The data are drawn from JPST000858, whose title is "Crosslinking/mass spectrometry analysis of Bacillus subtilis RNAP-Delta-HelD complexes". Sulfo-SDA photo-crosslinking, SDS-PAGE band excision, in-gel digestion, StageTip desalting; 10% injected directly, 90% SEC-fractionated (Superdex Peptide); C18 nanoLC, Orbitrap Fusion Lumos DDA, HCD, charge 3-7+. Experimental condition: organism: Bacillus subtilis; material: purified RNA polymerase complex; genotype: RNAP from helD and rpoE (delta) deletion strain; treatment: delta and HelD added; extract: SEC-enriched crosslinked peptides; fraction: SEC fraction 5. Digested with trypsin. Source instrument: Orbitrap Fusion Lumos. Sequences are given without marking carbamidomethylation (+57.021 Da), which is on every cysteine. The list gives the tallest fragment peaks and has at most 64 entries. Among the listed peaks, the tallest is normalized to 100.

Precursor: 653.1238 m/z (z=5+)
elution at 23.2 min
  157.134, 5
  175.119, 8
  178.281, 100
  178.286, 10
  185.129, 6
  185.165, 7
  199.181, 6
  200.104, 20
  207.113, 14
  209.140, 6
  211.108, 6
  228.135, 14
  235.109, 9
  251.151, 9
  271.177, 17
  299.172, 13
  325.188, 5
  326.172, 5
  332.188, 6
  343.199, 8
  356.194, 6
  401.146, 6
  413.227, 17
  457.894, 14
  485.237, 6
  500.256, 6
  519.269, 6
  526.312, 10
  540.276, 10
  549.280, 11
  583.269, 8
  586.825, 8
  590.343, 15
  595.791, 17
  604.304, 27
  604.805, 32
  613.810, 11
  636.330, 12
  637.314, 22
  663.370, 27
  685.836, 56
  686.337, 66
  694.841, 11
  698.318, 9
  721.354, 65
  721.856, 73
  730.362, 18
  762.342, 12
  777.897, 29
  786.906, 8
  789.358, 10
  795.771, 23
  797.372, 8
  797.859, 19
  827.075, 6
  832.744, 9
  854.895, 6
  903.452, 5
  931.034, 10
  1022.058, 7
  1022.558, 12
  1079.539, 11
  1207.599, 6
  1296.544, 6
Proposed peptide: AGAVGEGMVFKNTDEALLAYQNGYVHLHTR, 0.90
Modifications: none
Calculated mass: 3260.6037 Da
Precursor error: -6.4 ppm
Intensity explained: 50%
Bonds covered: 8 of 29
Neutral mass: 3260.583 Da
What each peak is:
  157.134, 5 ?
  175.119, 8 y1
  178.281, 100 ?
  178.286, 10 ?
  185.129, 6 ?
  185.165, 7 ?
  199.181, 6 ?
  200.104, 20 b3
  207.113, 14 ?
  209.140, 6 ?
  211.108, 6 ?
  228.135, 14 internal-GAV
  235.109, 9 ?
  251.151, 9 ?
  271.177, 17 a4
  299.172, 13 b4
  325.188, 5 ?
  326.172, 5 ?
  332.188, 6 y5(2+)
  343.199, 8 ?
  356.194, 6 b5
  401.146, 6 ?
  413.227, 17 y3
  457.894, 14 ?
  485.237, 6 b6
  500.256, 6 ?
  519.269, 6 ?
  526.312, 10 y4
  540.276, 10 y9-NH3(2+)
  549.280, 11 ?
  583.269, 8 ?
  586.825, 8 ?
  590.343, 15 ?
  595.791, 17 ?
  604.304, 27 y10-NH3(2+)
  604.805, 32 y10-NH3(2+) iso1
  613.810, 11 ?
  636.330, 12 ?
  637.314, 22 ?
  663.370, 27 y5
  685.836, 56 y11-NH3(2+)
  686.337, 66 y11-NH3(2+) iso1
  694.841, 11 ?
  698.318, 9 ?
  721.354, 65 y12-NH3(2+)
  721.856, 73 y12-NH3(2+) iso1
  730.362, 18 ?
  762.342, 12 ?
  777.897, 29 y13-NH3(2+)
  786.906, 8 ?
  789.358, 10 ?
  795.771, 23 ?
  797.372, 8 ?
  797.859, 19 ?
  827.075, 6 ?
  832.744, 9 ?
  854.895, 6 ?
  903.452, 5 ?
  931.034, 10 ?
  1022.058, 7 ?
  1022.558, 12 ?
  1079.539, 11 y9-NH3
  1207.599, 6 y10-NH3
  1296.544, 6 ?